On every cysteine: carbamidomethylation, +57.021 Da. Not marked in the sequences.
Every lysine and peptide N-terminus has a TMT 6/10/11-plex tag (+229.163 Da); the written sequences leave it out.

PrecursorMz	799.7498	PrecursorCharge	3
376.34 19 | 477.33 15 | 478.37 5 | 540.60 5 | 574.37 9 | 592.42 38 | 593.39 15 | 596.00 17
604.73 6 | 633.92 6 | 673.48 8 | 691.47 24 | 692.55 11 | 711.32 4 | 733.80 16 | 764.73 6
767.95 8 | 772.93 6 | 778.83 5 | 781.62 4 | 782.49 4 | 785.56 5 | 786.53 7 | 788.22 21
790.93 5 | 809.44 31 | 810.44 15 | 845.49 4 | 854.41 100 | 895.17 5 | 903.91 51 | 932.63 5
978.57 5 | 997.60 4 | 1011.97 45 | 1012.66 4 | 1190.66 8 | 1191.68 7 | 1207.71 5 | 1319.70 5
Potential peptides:
1. GGYGGGMPANVQM(+15.99)QLVDTK [0.99]
Chemical formula: C97[13C]8H171N25[15N]2O32S2; Calculated monoisotopic mass: 2396.2234 Da; Mass error: +1.7 ppm; Explained intensity: 77%; Stretches of unproven order: G1-M7, P8-V11, Q14-L15
Ions assigned: y1 +K at 376.34 | y2 +T at 477.33 | y3 +D at 592.42 | y4 +V at 691.47 | y6 +QL at 932.63 | y7 2+ +M(+15.99) at 540.60 | y8 +Q at 1207.71 | b7 at 809.44 | b11 at 1190.66 | b11 2+ at 596.00 | b13 2+ +QM(+15.99) at 733.80 | b15 2+ +QL at 854.41 | b16 2+ +V at 903.91 | b18 2+ +DT at 1011.97 | y3-H2O at 574.37 | y4-H2O at 673.48 | y2 isotope at 478.37 | y4 isotope at 692.55 | b7 isotope at 810.44 | b11 isotope at 1191.68

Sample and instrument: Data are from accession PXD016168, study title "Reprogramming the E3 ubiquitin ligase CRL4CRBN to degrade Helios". The sample was sourced from Homo sapiens. The sample: run type: fraction series; strain: Jurkat; material: cells; health: T-cell acute lymphoblastic leukemia cell line; time: 4 hours; tmt channels: vehicle (DMSO) x3, ALV1 1 µM, ALV2 1 µM; fraction: 17. The protease used was trypsin. Instrument: Orbitrap Fusion Lumos, CID. The fragment scans are low resolution (about ±0.5 m/z).